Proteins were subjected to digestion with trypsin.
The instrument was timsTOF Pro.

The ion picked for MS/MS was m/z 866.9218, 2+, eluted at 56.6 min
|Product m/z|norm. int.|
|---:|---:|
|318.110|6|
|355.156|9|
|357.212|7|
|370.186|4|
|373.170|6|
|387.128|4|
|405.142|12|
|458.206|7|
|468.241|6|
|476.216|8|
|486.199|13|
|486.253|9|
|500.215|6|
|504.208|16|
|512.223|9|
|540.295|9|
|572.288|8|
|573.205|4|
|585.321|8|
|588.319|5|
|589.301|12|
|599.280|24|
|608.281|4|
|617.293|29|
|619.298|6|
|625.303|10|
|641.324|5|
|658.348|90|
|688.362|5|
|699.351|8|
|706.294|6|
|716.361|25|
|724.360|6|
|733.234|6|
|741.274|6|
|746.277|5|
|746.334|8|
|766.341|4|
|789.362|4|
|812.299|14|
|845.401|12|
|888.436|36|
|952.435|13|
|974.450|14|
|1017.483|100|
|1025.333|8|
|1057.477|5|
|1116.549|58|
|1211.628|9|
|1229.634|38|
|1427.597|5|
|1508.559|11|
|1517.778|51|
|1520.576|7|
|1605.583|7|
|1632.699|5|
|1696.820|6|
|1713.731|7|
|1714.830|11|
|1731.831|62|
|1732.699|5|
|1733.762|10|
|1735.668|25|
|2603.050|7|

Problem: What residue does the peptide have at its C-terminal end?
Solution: Residue: arginine (R).

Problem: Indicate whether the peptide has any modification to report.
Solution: No, nothing to report.

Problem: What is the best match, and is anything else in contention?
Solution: MEGSVLVEETPGESLR
Confidence in the match: 99%
Runners-up: none in contention

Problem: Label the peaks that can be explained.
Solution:
1017.483 → y9
658.348 → y6
1116.549 → y10
1229.634 → y11
888.436 → y8
617.293 → b6
716.361 → b7
599.280 → b6-H2O
504.208 → b5
974.450 → b9
486.199 → b5-H2O
405.142 → b4
845.401 → b8
589.301 → a6
1211.628 → y11-H2O
476.216 → a5
357.212 → internal GSVL
373.170 → internal EGSV
318.110 → b3
641.324 → y6-NH3
688.362 → a7
1057.477 → b10-H2O
387.128 → b4-H2O